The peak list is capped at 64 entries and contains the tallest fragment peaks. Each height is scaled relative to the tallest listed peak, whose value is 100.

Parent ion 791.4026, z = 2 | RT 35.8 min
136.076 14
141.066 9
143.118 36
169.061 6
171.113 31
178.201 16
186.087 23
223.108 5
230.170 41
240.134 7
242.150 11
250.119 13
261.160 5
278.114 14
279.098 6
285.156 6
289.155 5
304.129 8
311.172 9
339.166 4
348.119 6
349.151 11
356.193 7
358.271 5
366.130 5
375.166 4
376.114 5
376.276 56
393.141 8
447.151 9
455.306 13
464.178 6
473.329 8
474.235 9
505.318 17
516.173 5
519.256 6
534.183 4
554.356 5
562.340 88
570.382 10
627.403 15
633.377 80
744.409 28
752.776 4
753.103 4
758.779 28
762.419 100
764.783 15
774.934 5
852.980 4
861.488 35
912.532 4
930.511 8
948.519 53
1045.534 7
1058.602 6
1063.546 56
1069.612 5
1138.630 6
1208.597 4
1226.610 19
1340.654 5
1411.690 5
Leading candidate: AVANYDSVEAGEK(+229.16) [confident, 99%]
Calculated monoisotopic mass: 1580.7885 Da
Share of listed intensity explained: 77%
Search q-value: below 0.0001
From protein: Peroxisomal multifunctional enzyme type 2 (Hsd17b4, P51660)
Taxon: Mus musculus
Observed mass: 1580.791 Da
Annotated peaks:
| m/z | ion |
|---|---|
| 762.419 | y5 |
| 562.340 | y3 |
| 633.377 | y4 |
| 376.276 | y1 |
| 1063.546 | y8 |
| 948.519 | y7 |
| 230.170 | intact tag |
| 143.118 | a2 |
| 861.488 | y6 |
| 171.113 | b2 |
| 744.409 | y5-H2O |
| 186.087 | internal-AN |
| 1226.610 | y9 |
| 505.318 | y2 |
| 278.114 | internal-NY |
| 136.076 | Imm-Y |
| 250.119 | internal-NY-CO |
| 242.150 | b3 |
| 349.151 | internal-ANY |
| 930.511 | y7-H2O |
| 393.141 | internal-NYD |
| 356.193 | b4 |
| 1045.534 | y8-H2O |
| 348.119 | internal-YDS-H2O |
| 285.156 | internal-VAN |
| 279.098 | internal-YD |
| 464.178 | internal-ANYD |
| 519.256 | b5 |
| 1340.654 | y10 |
| 366.130 | internal-YDS |
| 1411.690 | y11 |
| 1208.597 | y9-H2O |
| 339.166 | b4-NH3 |

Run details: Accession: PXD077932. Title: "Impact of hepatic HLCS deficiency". The material is from Mus musculus. The sample: run type: fraction series; material: liver; genotype: Hlcs floxed; time: 24 h fasted; tmt mix: eGFP-injected control and iCre-injected Hlcs liver knockout; fraction: 13. Proteins were digested with trypsin. Acquired on Orbitrap Fusion Lumos with HCD.